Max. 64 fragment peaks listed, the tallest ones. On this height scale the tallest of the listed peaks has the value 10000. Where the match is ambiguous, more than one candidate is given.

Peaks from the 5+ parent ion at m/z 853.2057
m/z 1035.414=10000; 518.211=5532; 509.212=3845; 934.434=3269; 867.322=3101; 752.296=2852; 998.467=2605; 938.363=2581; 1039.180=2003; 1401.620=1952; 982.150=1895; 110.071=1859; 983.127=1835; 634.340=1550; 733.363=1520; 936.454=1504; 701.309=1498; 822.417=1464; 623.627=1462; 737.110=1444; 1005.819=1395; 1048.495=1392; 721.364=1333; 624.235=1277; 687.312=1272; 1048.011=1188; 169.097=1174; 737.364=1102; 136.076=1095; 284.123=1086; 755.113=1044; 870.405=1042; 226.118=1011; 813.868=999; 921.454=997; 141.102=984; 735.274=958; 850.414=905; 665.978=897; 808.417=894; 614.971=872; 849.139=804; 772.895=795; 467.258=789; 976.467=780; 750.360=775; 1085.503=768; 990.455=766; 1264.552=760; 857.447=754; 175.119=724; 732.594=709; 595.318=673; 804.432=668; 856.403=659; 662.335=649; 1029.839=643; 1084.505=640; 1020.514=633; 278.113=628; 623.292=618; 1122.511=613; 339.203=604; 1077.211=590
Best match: YNSC[+57.0215]RPNMALGHPQLQQVTSPSRPSHAVIPADQDC[+57.0215]SSR, 99%
Modified residues: carbamidomethylation on C4 and carbamidomethylation on C35
Elemental formula: C176H281N59O59S3
Monoisotopic mass: 4260.9964 Da
Precursor error: -1.0 ppm
Explained intensity: 67%
Backbone bonds with an ion: 18 of 37
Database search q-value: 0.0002
Fragment assignments:
175.119  y1
509.212  y4
624.235  y5
752.296  y6
867.322  y7
938.363  y8
1035.414  y9
518.211  y9^2+
1084.505  y20^2+
278.113  b2
1264.552  b11
1401.620  b12
701.309  b12^2+
813.868  b14^2+
870.405  b15^2+
934.434  b16^2+
623.292  b16^3+
998.467  b17^2+
665.978  b17^3+
1048.011  b18^2+
936.454  b25^3+
982.150  b26^3+
1005.819  b27^3+
735.274  y6-NH3
141.102  int(PA-CO)
169.097  int(PA)
226.118  int(PQ)
284.123  int(PAD)
339.203  int(PQL)
467.258  int(PQLQ)
595.318  int(PQLQQ)
662.335  int(PSRPSH)
110.071  immonium H
136.076  immonium Y

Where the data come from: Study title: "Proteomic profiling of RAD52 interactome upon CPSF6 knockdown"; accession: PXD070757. The biological material was derived from Homo sapiens. Sample conditions: strain: HEK293T; material: cells; treatment: RAD52-FLAG bait; extract: anti-FLAG immunoprecipitation. Proteolysis was carried out with trypsin. Precursors were fragmented using HCD; instrument: Q Exactive.